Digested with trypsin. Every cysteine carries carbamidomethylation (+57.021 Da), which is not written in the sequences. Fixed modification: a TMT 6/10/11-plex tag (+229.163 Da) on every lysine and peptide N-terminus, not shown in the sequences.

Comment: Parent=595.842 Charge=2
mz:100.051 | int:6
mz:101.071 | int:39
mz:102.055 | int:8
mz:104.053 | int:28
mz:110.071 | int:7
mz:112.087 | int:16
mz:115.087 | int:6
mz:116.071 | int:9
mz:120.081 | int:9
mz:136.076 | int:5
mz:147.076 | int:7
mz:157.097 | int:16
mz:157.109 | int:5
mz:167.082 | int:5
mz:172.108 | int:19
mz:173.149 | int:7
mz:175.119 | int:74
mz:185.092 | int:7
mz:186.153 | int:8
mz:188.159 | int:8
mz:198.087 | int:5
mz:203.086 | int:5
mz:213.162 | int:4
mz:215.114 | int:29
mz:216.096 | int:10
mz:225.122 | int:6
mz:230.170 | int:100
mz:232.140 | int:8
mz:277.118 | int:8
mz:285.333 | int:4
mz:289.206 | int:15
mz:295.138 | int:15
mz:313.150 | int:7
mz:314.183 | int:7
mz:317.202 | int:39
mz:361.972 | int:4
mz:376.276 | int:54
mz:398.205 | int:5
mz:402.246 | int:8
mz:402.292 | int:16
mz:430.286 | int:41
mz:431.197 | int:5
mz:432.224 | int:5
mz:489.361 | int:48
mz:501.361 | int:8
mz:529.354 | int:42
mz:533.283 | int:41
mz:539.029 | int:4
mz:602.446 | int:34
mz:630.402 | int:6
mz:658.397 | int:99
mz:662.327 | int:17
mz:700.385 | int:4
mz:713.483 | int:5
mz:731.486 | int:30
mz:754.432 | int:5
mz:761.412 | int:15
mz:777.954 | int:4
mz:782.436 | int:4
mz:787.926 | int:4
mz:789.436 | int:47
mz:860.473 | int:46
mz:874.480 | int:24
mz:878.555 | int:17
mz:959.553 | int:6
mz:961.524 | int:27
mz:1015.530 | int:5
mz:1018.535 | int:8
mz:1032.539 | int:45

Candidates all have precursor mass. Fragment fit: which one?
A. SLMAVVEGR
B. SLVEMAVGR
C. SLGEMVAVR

B fits best. b and y ions that find a matching peak: 7 for A, 12 for B and 5 for C.

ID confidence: very high
Interpreted peaks: 175.119 y1, 232.140 y2, 402.246 y4, 533.283 y5, 662.327 y6, 874.480 y8, 317.202 b1, 430.286 b2, 529.354 b3, 658.397 b4, 789.436 b5, 860.473 b6, 157.109 y1-H2O, 215.114 y2-NH3, 314.183 y3-NH3, 289.206 a1, 402.292 a2, 501.361 a3, 630.402 a4, 157.097 VG internal, 203.086 MA internal, 213.162 LV internal, 431.197 VEMA internal, 102.055 imm E, 104.053 imm M, 112.087 imm R-NH3, 230.170 cleaved tag